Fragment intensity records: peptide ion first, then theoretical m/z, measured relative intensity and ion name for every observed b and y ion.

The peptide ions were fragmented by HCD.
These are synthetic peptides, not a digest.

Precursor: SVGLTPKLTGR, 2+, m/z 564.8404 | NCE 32
• (175.119,3.0) <y1>
• (187.108,17.0) <b2>
• (232.140,2.0) <y2>
• (244.129,29.0) <b3>
• (287.687,2.0) <y5^2>
• (333.188,4.0) <y3>
• (336.214,18.0) <y6^2>
• (357.213,6.0) <b4>
• (386.737,16.0) <y7^2>
• (443.279,2.0) <y8^2>
• (446.272,7.0) <y4>
• (458.261,6.0) <b5>
• (471.790,45.0) <y9^2>
• (521.324,7.0) <y10^2>
• (574.367,4.0) <y5>
• (671.420,100.0) <y6>
• (772.468,39.0) <y7>
• (885.552,5.0) <y8>
• (942.573,44.0) <y9>

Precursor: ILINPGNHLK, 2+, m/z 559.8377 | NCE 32
• (147.113,6.0) <y1>
• (227.175,88.0) <b2>
• (260.197,4.0) <y2>
• (333.190,11.0) <y6^2>
• (340.259,7.0) <b3>
• (390.212,11.0) <y7^2>
• (397.256,6.0) <y3>
• (446.754,5.0) <y8^2>
• (454.302,3.0) <b4>
• (503.296,7.0) <y9^2>
• (511.299,3.0) <y4>
• (568.320,6.0) <y5>
• (665.373,100.0) <y6>
• (779.416,50.0) <y7>
• (859.478,2.0) <b8>
• (892.500,52.0) <y8>
• (1005.584,7.0) <y9>

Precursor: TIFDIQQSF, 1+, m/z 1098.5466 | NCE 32
• (166.086,9.0) <y1>
• (215.139,80.0) <b2>
• (253.118,25.0) <y2>
• (362.207,13.0) <b3>
• (381.177,8.0) <y3>
• (477.234,100.0) <b4>
• (509.235,6.0) <y4>
• (590.318,20.0) <b5>
• (718.377,8.0) <b6>
• (846.436,4.0) <b7>

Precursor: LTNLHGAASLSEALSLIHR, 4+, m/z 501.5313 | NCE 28
• (175.119,14.0) <y1>
• (213.135,2.0) <y3^2>
• (215.139,17.0) <b2>
• (269.677,4.0) <y4^2>
• (290.166,2.0) <b5^2>
• (312.178,22.0) <y2>
• (313.193,17.0) <y5^2>
• (329.182,3.0) <b3>
• (354.195,1.0) <b7^2>
• (369.735,15.0) <y6^2>
• (380.224,1.0) <y10^3>
• (405.253,13.0) <y7^2>
• (425.262,40.0) <y3>
• (433.230,4.0) <b9^2>
• (469.775,6.0) <y8^2>
• (489.772,3.0) <b10^2>
• (513.291,21.0) <y9^2>
• (521.286,11.0) <y15^3>
• (533.288,5.0) <b11^2>
• (538.346,31.0) <y4>
• (558.981,6.0) <y16^3>
• (569.833,4.0) <y10^2>
• (579.325,2.0) <b5>
• (596.995,28.0) <y17^3>
• (597.809,7.0) <b12^2>
• (610.335,1.0) <b18^3>
• (613.349,5.0) <y11^2>
• (625.378,100.0) <y5>
• (630.678,61.0) <y18^3>
• (633.328,10.0) <b13^2>
• (636.346,1.0) <b6>
• (648.867,4.0) <y12^2>
• (684.386,1.0) <y13^2>
• (707.383,3.0) <b7>
• (712.896,11.0) <y14^2>
• (733.386,1.0) <b15^2>
• (738.462,35.0) <y6>
• (778.421,4.0) <b8>
• (781.426,11.0) <y15^2>
• (809.499,20.0) <y7>
• (837.968,2.0) <y16^2>
• (865.453,11.0) <b9>
• (938.542,6.0) <y8>
• (978.537,3.0) <b10>
• (1025.574,7.0) <y9>
• (1065.569,2.0) <b11>
• (1194.611,2.0) <b12>
• (1265.648,2.0) <b13>

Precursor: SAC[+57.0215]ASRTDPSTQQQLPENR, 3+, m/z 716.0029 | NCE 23
• (159.076,4.0) <b2>
• (175.119,2.0) <y1>
• (258.132,6.0) <y4^2>
• (289.162,5.0) <y2>
• (314.674,2.0) <y5^2>
• (319.107,5.0) <b3>
• (378.704,3.0) <y6^2>
• (390.144,3.0) <b4>
• (418.204,2.0) <y3>
• (425.180,1.0) <b8^2>
• (442.733,7.0) <y7^2>
• (473.706,2.0) <b9^2>
• (506.762,6.0) <y8^2>
• (515.257,100.0) <y4>
• (517.222,2.0) <b10^2>
• (557.286,6.0) <y9^2>
• (567.746,4.0) <b11^2>
• (628.341,32.0) <y5>
• (631.775,12.0) <b12^2>
• (633.277,3.0) <b6>
• (649.328,15.0) <y11^2>
• (695.804,23.0) <b13^2>
• (706.842,2.0) <y12^2>
• (734.325,3.0) <b7>
• (756.400,26.0) <y6>
• (759.834,45.0) <b14^2>
• (816.376,60.0) <b15^2>
• (835.416,2.0) <y14^2>
• (849.352,22.0) <b8>
• (864.902,1.0) <b16^2>
• (878.932,5.0) <y15^2>
• (884.458,19.0) <y7>
• (914.451,11.0) <y16^2>
• (946.405,1.0) <b9>
• (986.445,2.0) <b18^2>
• (994.466,9.0) <y17^2>
• (1012.517,5.0) <y8>
• (1033.437,7.0) <b10>
• (1113.565,2.0) <y9>
• (1134.484,7.0) <b11>
• (1262.543,6.0) <b12>
• (1297.650,1.0) <y11>
• (1390.602,2.0) <b13>